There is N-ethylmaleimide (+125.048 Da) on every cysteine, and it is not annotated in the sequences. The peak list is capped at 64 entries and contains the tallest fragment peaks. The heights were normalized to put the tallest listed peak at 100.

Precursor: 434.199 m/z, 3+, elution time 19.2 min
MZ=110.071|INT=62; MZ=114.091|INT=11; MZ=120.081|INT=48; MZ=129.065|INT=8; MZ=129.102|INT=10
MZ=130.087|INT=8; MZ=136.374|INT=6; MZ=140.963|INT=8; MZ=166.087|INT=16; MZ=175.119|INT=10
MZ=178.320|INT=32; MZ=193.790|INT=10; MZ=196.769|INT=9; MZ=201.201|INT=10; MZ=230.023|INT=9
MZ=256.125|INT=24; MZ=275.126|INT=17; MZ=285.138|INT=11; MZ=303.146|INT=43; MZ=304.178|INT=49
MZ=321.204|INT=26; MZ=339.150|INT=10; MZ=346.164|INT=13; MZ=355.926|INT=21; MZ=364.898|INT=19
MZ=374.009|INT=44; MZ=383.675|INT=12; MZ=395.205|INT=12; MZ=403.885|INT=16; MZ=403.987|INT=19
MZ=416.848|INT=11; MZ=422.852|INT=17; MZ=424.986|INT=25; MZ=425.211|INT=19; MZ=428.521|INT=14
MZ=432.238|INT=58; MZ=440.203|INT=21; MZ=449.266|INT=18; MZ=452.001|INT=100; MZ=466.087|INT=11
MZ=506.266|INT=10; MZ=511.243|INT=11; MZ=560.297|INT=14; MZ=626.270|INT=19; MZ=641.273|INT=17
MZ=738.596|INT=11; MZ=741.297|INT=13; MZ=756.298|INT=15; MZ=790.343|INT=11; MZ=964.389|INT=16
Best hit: RFQQDDAHHF
Reliability: 99%
Alternatives: none in contention
Elemental formula: C57H77N19O17; Calculated monoisotopic mass: 1299.5745 Da; Share of listed intensity explained: 42%; Bonds covered: 8 of 9; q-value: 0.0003; Peptide ends: one end was not made by the enzyme; Order not fixed by the main ion series: R1-F2
Peaks accounted for:
imm(H): 110.071
imm(F): 120.081
y1: 166.087
y4 2+: 256.125
y2-H2O: 285.138
y2: 303.146
b2: 304.178
internal AHH: 346.164
precursor-NH3 3+: 428.521
b3: 432.238
y3: 440.203
y4: 511.243
b4: 560.297
y5: 626.270
y6: 741.297
b6: 790.343

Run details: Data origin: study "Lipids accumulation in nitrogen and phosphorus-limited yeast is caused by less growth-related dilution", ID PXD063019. Organisms in this study: Yarrowia lipolytica and Rhodotorula toruloides. Sample conditions: strain: IFO0880; material: cells; method: label-free data-dependent acquisition, Orbitrap Fusion Lumos. Enzymatic digestion was performed using trypsin. Which fragmentation method? HCD.